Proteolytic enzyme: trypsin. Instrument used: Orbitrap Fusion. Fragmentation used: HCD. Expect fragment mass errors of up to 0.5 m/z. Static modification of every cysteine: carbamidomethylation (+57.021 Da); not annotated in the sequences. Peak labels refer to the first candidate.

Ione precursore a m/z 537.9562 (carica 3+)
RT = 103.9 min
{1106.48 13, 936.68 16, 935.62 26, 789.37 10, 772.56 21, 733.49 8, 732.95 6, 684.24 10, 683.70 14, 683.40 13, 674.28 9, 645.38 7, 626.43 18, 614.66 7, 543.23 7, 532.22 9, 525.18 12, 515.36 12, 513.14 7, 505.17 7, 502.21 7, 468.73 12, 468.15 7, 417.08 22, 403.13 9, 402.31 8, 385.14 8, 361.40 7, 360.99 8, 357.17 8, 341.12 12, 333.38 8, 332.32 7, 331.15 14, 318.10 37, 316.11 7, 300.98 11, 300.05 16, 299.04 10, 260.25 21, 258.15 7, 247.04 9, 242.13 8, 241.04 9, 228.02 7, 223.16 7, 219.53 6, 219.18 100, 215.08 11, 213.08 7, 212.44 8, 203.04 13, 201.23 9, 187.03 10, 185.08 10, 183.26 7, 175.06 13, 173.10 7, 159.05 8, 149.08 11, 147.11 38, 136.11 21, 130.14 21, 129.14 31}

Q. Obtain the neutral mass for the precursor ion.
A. From (m/z − 1.00728) × 3 we get 1610.847 Da.

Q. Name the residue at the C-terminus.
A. K = lysine.

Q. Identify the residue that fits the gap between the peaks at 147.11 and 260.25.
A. gap=113.14; residue=leucine or isoleucine (L/I); residue mass=113.08

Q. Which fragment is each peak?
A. y1 +K 147.11, y2 +L 260.25, y3 +A 331.15, y4 +A 402.31, y5 +L 515.36, y7 +KE 772.56, y8 +Y 935.62, y8++ 468.73, y9++ +L 525.18, y12++ +DSD 683.70, y13++ +V 732.95, b2 +FV 247.04, y1-H2O 129.14, a2 219.18, precursor-H2O+++ 532.22, Imm-Y 136.11, y8 iso1 936.68

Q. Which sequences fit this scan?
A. FVDSDLYKELAALK (99%)

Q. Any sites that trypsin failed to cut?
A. 1 skipped, after K8.

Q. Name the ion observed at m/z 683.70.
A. m/z 683.70, ion y12++, the last 12 residues (DSDLYKELAALK), charge 2+.

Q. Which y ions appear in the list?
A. y1, y2, y3, y4, y5, y7, y8, y9, y12 and y13.